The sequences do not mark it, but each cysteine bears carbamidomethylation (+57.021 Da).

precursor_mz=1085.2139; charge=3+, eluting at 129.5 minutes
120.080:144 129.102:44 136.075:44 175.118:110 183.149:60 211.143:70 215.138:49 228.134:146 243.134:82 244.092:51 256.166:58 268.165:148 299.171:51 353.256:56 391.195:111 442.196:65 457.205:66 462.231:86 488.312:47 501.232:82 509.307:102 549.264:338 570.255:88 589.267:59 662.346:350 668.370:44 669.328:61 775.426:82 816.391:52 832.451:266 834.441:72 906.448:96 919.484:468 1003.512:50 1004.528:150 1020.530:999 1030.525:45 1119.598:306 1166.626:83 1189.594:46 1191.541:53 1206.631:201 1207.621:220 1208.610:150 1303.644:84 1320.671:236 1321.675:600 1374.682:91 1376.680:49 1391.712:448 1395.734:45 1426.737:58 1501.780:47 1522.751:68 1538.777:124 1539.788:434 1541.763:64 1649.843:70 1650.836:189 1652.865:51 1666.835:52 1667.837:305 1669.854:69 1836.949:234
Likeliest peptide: VQTGDSVFAMGNPLGLQFANSVTSGIISASER
Conf.: 0.99
Competing matches: none found
Modifications: none
Monoisotopic mass: 3252.6085 Da
Explained intensity: 61%
Cleavages seen: 18 of 31
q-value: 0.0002
Order not fixed by the main ion series: V1-Q2, T3-D5, S6-L14, G15-L16, S30-E31
Labelled peaks: 175.118 [y1], 391.195 [y3], 462.231 [y4], 549.264 [y5], 662.346 [y6], 775.426 [y7], 832.451 [y8], 919.484 [y9], 1020.530 [y10], 1119.598 [y11], 1206.631 [y12], 1320.671 [y13], 1391.712 [y14], 1538.777 [y15], 1666.835 [y16], 1836.949 [y18], 228.134 [b2], 501.232 [b5], 1003.512 [y10-NH3], 1189.594 [y12-NH3], 1303.644 [y13-NH3], 1374.682 [y14-NH3], 570.255 [b6-H2O], 816.391 [b8-H2O], 183.149 [int. PL-CO], 211.143 [int. PL], 268.165 [int. PLG], 299.171 [int. GLQ], 509.307 [int. PLGLQ], 120.080 [imm. F]

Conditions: Material from Staphylococcus aureus was analysed. Enzyme used for proteolysis: trypsin. Instrument used: Orbitrap Fusion Lumos.